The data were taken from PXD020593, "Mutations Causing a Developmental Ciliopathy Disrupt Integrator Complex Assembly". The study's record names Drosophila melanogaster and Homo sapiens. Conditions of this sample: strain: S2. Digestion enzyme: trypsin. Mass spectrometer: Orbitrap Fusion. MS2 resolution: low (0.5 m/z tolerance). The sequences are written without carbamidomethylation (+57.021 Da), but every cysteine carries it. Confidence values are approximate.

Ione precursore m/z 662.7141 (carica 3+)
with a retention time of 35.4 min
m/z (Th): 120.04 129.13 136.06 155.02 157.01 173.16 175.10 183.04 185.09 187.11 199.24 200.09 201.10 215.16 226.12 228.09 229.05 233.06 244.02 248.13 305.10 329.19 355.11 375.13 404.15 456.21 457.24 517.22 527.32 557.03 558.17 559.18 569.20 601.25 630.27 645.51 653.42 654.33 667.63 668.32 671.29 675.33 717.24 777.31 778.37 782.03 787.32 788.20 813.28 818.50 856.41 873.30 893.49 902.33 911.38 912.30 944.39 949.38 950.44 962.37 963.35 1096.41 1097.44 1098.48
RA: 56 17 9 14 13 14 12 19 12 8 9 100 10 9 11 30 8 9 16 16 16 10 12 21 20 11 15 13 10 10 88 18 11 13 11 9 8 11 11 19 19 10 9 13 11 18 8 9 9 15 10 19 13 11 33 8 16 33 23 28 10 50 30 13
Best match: KLLDVVNEIGSFIPGVTGK (confidence 99%)
Modified residues: none
Formula: C91H152N22O27
Monoisotopic mass: 1985.1197 Da
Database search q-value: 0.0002
From protein: Cerebral cavernous malformation 3 (Ccm3, Q9VF70)
Position in protein: 134-152
Measured neutral mass: 1985.120 Da
Residues the ladder does not order: K1-L3, D4-V5, N7-E8, G10-S11, P14-G15, T17-K19
Marked peaks:
| m/z | ion |
|---|---|
| 120.04 | imm. F |
| 305.10 | y3 |
| 355.11 | b3 |
| 404.15 | y4 |
| 456.21 | b8²⁺ |
| 558.17 | y6 |
| 559.18 | y6+i |
| 569.20 | b5 |
| 668.32 | b6 |
| 671.29 | y7 |
| 818.50 | y8 |
| 911.38 | b8 |
| 912.30 | b8+i |
| 962.37 | y10 |
| 963.35 | y10+i |